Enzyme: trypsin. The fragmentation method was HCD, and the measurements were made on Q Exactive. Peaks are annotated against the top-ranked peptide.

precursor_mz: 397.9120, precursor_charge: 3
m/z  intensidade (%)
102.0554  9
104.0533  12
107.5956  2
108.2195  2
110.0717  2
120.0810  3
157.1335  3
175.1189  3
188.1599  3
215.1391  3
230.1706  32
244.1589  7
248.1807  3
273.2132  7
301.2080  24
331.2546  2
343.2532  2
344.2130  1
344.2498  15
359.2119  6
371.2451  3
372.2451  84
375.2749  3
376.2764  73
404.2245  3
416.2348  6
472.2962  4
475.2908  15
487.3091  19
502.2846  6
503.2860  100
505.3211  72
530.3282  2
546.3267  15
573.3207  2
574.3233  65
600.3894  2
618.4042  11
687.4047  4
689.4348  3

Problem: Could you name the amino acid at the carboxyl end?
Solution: Lysine, i.e. K.

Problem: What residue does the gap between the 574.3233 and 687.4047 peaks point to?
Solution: Gap: 113.0814 | Match: leucine or isoleucine (L/I) | Residue mass: 113.0841

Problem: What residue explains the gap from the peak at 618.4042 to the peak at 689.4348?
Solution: That is a gap of 71.0306, so it matches alanine (A) (residue mass 71.0371).

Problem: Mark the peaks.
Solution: 102.06 (imm E) | 104.05 (imm M) | 230.17 (cleaved tag) | 244.16 (y2-18^2+) | 273.21 (a1) | 301.21 (b1) | 344.25 (a2) | 372.25 (b2) | 376.28 (y1) | 475.29 (a3) | 487.31 (y2-18) | 503.29 (b3) | 505.32 (y2) | 546.33 (a4) | 574.32 (b4) | 600.39 (y3-18) | 618.40 (y3) | 687.40 (b5) | 689.43 (y4)

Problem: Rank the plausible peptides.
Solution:
#1 [+229.1629]-AAMALEK[+229.1629] - very high

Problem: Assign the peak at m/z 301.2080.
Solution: For m/z 301.2080, the assignment is b1: the first residue (A), charge 1+.